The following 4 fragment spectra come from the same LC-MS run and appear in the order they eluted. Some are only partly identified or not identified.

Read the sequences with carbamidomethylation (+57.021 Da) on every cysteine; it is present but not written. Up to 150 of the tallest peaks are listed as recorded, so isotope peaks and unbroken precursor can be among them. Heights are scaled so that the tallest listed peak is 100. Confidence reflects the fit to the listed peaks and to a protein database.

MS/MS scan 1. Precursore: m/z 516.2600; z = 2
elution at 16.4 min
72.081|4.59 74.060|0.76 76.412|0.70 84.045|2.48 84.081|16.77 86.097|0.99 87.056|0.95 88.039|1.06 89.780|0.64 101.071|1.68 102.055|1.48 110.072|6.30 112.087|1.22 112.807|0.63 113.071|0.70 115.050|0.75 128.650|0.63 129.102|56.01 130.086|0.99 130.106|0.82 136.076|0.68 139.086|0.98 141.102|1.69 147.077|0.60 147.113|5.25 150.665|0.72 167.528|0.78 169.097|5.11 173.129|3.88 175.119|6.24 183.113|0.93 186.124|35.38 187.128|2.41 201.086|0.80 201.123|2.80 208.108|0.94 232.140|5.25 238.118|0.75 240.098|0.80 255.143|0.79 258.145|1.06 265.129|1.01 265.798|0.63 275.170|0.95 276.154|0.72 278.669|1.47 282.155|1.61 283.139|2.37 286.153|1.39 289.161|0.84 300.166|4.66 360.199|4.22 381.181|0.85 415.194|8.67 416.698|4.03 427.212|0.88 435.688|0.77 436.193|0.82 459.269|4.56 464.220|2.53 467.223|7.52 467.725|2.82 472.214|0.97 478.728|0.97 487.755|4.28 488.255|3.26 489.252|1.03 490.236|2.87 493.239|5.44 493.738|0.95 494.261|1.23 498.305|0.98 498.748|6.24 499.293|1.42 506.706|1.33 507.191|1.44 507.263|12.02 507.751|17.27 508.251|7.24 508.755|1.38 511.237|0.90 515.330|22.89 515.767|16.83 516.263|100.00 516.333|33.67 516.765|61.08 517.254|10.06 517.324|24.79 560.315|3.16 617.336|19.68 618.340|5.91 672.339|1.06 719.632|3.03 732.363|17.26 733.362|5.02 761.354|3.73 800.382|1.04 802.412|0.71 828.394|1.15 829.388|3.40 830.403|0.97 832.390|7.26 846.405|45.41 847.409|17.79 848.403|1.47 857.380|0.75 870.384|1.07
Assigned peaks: 175.119 is y1 | 232.140 is y2 | 360.199 is y3 | 459.269 is y4 | 560.315 is y5 | 617.336 is y6 | 732.363 is y7 | 846.405 is y8 | 487.755 is y9^2 | 186.124 is b2 | 300.166 is b3 | 415.194 is b4 | 472.214 is b5 | 800.382 is b8 | 828.394 is y8-H2O | 829.388 is y8-NH3 | 169.097 is b2-NH3 | 282.155 is b3-H2O | 283.139 is b3-NH3 | 507.263 is precursor-H2O^2 | 507.751 is precursor-NH3^2 | 516.263 is precursor^2 | 173.129 is int. TV-CO | 183.113 is int. TV-H2O | 201.123 is int. TV | 258.145 is int. GTV | 72.081 is imm. V | 74.060 is imm. T | 84.045 is imm. Q-NH3 | 84.081 is imm. K-NH3 | 87.056 is imm. N | 88.039 is imm. D | 101.071 is imm. Q | 112.087 is imm. R-NH3 | 187.128 is b2 isotope | 488.255 is y9^2 isotope | 508.251 is precursor-NH3^2 isotope | 508.755 is precursor-NH3^2 2nd isotope | 516.765 is precursor^2 isotope | 618.340 is y6 isotope | 733.362 is y7 isotope | 847.409 is y8 isotope
First choice: GKNDGTVQGR
Probability: 90%
Monoisotopic mass: 1030.5156 Da
Neutral mass: 1030.505 Da
Order not fixed by the main ion series: none

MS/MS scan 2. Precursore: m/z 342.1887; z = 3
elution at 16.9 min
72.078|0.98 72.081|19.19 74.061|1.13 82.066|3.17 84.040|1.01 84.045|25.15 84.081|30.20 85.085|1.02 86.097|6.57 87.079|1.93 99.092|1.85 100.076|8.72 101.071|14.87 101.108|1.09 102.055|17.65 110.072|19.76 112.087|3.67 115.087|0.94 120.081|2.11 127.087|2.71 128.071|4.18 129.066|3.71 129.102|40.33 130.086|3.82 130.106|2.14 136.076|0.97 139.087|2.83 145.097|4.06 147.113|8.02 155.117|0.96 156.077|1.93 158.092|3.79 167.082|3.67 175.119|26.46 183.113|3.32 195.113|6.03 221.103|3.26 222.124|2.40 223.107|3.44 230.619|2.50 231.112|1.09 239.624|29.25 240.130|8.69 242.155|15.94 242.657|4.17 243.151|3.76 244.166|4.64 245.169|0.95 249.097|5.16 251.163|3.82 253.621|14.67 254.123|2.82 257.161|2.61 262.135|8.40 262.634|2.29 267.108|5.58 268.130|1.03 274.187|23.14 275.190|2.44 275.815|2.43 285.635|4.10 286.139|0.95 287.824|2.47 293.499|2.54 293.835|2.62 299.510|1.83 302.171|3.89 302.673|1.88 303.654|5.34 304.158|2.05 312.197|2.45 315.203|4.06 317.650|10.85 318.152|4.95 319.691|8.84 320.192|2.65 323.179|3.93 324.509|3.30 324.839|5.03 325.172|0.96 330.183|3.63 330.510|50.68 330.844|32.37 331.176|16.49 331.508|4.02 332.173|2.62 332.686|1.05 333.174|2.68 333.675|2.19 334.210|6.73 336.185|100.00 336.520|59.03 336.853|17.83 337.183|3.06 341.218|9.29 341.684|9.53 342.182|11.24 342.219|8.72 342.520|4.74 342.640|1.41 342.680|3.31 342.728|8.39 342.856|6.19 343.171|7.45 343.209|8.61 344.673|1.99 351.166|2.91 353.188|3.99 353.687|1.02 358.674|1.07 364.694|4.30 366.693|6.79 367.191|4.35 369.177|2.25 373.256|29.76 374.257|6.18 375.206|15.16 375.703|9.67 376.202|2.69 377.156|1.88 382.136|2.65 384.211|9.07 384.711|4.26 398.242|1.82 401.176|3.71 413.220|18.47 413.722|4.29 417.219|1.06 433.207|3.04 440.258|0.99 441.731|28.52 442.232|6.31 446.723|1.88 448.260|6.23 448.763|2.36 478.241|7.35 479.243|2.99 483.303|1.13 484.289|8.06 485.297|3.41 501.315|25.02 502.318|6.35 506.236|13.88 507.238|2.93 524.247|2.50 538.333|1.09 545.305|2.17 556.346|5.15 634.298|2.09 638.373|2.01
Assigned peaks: 175.119 is y1 | 274.187 is y2 | 373.256 is y3 | 501.315 is y4 | 251.163 is y4^2 | 638.373 is y5 | 319.691 is y5^2 | 384.211 is y6^2 | 448.260 is y7^2 | 524.247 is b4 | 158.092 is y1-NH3 | 257.161 is y2-NH3 | 483.303 is y4-H2O | 484.289 is y4-NH3 | 375.206 is y6-H2O^2 | 369.177 is b3-H2O | 506.236 is b4-H2O | 253.621 is b4-H2O^2 | 634.298 is b5-H2O | 317.650 is b5-H2O^2 | 102.055 is a1 | 336.185 is precursor-H2O^3 | 249.097 is int. EH-H2O | 267.108 is int. EH | 72.081 is imm. V | 84.045 is imm. E-H2O | 84.081 is imm. K-NH3 | 101.071 is imm. Q | 101.108 is imm. K | 110.072 is imm. H | 112.087 is imm. R-NH3 | 85.085 is imm. K-NH3 isotope | 254.123 is b4-H2O^2 isotope | 275.190 is y2 isotope | 318.152 is b5-H2O^2 isotope | 320.192 is y5^2 isotope | 336.520 is precursor-H2O^3 isotope | 336.853 is precursor-H2O^3 2nd isotope | 374.257 is y3 isotope | 384.711 is y6^2 isotope | 448.763 is y7^2 isotope | 502.318 is y4 isotope | 507.238 is b4-H2O isotope
First choice: EKEHQVVR
Probability: 99%
Monoisotopic mass: 1023.5461 Da
Neutral mass: 1023.544 Da
Order not fixed by the main ion series: none

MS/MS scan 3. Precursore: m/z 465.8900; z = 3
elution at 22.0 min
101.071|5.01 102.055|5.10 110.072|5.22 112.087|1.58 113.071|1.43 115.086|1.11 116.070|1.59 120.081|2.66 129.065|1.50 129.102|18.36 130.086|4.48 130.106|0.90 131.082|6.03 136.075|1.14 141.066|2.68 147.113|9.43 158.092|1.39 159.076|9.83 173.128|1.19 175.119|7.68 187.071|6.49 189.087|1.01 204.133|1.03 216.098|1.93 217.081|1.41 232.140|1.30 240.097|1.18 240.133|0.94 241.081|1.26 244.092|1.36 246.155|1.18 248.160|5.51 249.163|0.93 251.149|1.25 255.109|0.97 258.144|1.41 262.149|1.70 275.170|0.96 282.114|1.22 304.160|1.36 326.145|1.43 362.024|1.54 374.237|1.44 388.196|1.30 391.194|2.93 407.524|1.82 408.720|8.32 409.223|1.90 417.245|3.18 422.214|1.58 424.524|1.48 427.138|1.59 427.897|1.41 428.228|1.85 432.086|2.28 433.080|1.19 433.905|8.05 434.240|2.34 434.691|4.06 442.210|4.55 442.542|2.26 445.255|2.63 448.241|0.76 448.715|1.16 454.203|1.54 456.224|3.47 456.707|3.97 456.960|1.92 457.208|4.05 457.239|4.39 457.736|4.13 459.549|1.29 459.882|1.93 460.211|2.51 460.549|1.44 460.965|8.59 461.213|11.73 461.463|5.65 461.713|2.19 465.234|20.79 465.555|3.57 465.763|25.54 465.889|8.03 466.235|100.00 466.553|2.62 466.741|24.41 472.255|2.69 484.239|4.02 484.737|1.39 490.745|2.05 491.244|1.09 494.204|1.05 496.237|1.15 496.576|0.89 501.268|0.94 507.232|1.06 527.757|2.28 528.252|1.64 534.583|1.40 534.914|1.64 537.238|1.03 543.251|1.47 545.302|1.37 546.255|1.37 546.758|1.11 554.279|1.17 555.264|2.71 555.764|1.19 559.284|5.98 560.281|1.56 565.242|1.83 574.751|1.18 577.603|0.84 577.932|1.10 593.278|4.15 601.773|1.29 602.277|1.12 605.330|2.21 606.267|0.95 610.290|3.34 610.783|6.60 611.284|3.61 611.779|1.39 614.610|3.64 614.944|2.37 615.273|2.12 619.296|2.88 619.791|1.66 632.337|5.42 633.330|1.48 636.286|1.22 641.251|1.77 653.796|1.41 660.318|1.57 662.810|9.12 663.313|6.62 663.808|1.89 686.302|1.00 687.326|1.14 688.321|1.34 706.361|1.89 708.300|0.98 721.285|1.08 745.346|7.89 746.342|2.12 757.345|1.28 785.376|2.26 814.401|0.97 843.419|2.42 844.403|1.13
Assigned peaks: 147.113 is y1 | 248.160 is y2 | 593.278 is y5 | 706.361 is y6 | 843.419 is y7 | 422.214 is y7^2 | 490.745 is y8^2 | 555.264 is y9^2 | 619.296 is y10^2 | 662.810 is y11^2 | 442.210 is y11^3 | 159.076 is b2 | 574.751 is b10^2 | 129.102 is y1-H2O | 130.086 is y1-NH3 | 116.070 is y2-NH3^2 | 546.255 is y9-H2O^2 | 610.290 is y10-H2O^2 | 610.783 is y10-NH3^2 | 141.066 is b2-H2O | 785.376 is b7-H2O | 131.082 is a2 | 459.882 is precursor-H2O^3 | 460.211 is precursor-NH3^3 | 465.889 is precursor^3 | 101.071 is imm. Q | 102.055 is imm. E | 110.072 is imm. H | 130.106 is y1-H2O isotope | 249.163 is y2 isotope | 442.542 is y11^3 isotope | 460.549 is precursor-NH3^3 isotope | 491.244 is y8^2 isotope | 546.758 is y9-H2O^2 isotope | 555.764 is y9^2 isotope | 611.284 is y10-NH3^2 isotope | 663.313 is y11^2 isotope
First choice: ASQEHHLSEETK
Probability: 99%
Monoisotopic mass: 1394.6426 Da
Neutral mass: 1394.648 Da
Order not fixed by the main ion series: S8-E10

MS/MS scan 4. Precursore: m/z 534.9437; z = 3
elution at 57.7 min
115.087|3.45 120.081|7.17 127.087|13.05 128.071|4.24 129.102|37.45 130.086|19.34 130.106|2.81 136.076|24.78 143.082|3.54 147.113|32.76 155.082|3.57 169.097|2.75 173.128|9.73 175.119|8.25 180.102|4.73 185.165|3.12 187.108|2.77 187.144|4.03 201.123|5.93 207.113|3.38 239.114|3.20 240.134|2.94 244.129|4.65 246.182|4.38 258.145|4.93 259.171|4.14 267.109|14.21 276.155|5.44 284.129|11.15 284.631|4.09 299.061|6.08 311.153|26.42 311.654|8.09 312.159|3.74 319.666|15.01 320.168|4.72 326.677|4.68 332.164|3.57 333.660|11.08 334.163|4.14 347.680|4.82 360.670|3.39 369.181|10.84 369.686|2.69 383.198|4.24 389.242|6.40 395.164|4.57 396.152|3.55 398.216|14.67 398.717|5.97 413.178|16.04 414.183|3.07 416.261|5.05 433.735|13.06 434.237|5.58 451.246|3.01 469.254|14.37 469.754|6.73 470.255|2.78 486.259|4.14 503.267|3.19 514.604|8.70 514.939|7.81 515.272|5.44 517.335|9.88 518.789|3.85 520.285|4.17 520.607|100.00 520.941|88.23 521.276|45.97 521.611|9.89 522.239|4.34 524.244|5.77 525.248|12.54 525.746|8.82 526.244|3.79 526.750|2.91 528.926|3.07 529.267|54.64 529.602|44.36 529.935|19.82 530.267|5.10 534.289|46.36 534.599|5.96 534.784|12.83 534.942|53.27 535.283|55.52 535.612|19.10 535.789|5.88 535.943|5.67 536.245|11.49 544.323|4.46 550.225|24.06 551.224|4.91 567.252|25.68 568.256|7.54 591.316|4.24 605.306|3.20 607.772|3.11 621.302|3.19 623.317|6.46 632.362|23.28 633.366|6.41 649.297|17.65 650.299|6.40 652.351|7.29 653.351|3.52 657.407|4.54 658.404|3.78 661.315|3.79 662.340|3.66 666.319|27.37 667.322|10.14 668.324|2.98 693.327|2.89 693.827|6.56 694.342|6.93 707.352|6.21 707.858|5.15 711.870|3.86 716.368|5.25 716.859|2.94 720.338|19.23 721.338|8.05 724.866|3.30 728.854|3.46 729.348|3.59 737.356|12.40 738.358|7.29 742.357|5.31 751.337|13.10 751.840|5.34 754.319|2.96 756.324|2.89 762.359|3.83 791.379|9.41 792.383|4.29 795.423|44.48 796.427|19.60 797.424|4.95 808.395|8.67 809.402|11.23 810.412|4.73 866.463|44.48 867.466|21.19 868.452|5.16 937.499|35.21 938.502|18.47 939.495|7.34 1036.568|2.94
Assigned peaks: 147.113 is y1 | 276.155 is y2 | 389.242 is y3 | 517.335 is y4 | 259.171 is y4^2 | 632.362 is y5 | 795.423 is y6 | 398.216 is y6^2 | 866.463 is y7 | 433.735 is y7^2 | 937.499 is y8 | 469.254 is y8^2 | 1036.568 is y9 | 518.789 is y9^2 | 267.109 is b2 | 396.152 is b3 | 567.252 is b4 | 284.129 is b4^2 | 666.319 is b5 | 333.660 is b5^2 | 737.356 is b6 | 369.181 is b6^2 | 808.395 is b7 | 728.854 is b12^2 | 129.102 is y1-H2O | 130.086 is y1-NH3 | 258.145 is y2-H2O | 724.866 is y12-NH3^2 | 550.225 is b4-NH3 | 649.297 is b5-NH3 | 720.338 is b6-NH3 | 360.670 is b6-NH3^2 | 239.114 is a2 | 529.267 is precursor-NH3^3 | 534.942 is precursor^3 | 115.087 is int. AA-CO | 143.082 is int. AA | 244.129 is int. DK | 486.259 is int. DKLE | 136.076 is imm. Y | 130.106 is y1-H2O isotope | 284.631 is b4^2 isotope | 334.163 is b5^2 isotope | 369.686 is b6^2 isotope | 398.717 is y6^2 isotope | 434.237 is y7^2 isotope | 469.754 is y8^2 isotope | 470.255 is y8^2 2nd isotope | 529.602 is precursor-NH3^3 isotope | 529.935 is precursor-NH3^3 2nd isotope | 530.267 is precursor-NH3^3 3rd isotope | 551.224 is b4-NH3 isotope | 568.256 is b4 isotope | 633.366 is y5 isotope | 650.299 is b5-NH3 isotope | 667.322 is b5 isotope | 668.324 is b5 2nd isotope | 721.338 is b6-NH3 isotope | 738.358 is b6 isotope | 796.427 is y6 isotope | 797.424 is y6 2nd isotope | 867.466 is y7 isotope | 938.502 is y8 isotope
First choice: HEEK[+43.0058]VAAYDKLEK
Probability: 70%
Could also be: [+43.0058]-HEEKVAAYDKLEK [25%]
Too few site-determining ions to place the modification firmly.
Neutral mass: 1601.809 Da

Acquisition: Taxonomy: Homo sapiens. Sample details: material: glioblastoma cell line cells. Fragmentation was done with HCD.